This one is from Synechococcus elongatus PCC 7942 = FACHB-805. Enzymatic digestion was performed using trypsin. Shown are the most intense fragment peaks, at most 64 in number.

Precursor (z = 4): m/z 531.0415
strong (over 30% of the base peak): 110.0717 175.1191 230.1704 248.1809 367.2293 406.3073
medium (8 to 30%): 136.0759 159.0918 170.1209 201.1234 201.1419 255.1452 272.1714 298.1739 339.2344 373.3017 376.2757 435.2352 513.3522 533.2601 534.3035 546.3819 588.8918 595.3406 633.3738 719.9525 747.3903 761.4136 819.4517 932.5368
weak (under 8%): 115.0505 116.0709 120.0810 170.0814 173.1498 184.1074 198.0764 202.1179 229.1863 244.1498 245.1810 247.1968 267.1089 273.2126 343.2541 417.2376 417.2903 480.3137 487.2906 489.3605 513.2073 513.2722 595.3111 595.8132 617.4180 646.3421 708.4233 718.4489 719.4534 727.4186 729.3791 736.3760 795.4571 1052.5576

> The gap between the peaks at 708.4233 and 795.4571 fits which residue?
A gap of 87.0338 fits serine (S), residue mass 87.0320.

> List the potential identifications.
[TMT6plex]-HIDLSQEHLWVVYPR
Match probability: 0.99
Lower-ranked matches: none

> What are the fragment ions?
H immonium at 110.0717, Y immonium at 136.0759, W immonium at 159.0918, y(1) at 175.1191, int LS at 201.1234, whole tag at 230.1704, y(2)-NH3 at 255.1452, int EH at 267.1089, y(2) at 272.1714, b(3) 2+ at 298.1739, a(1) at 339.2344, b(1) at 367.2293, y(3) at 435.2352, b(2) at 480.3137, y(4) at 534.3035, b(8) 2+ at 595.3111, b(3) at 595.3406, b(8) 2+ iso1 at 595.8132, y(5) at 633.3738, b(4) at 708.4233, b(10)-NH3 2+ at 736.3760, b(5) at 795.4571, y(6) at 819.4517, y(7) at 932.5368, b(7) at 1052.5576

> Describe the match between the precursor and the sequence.
m/z (calc) = 531.0415; error = 0.0 ppm.

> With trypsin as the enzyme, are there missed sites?
No site was missed.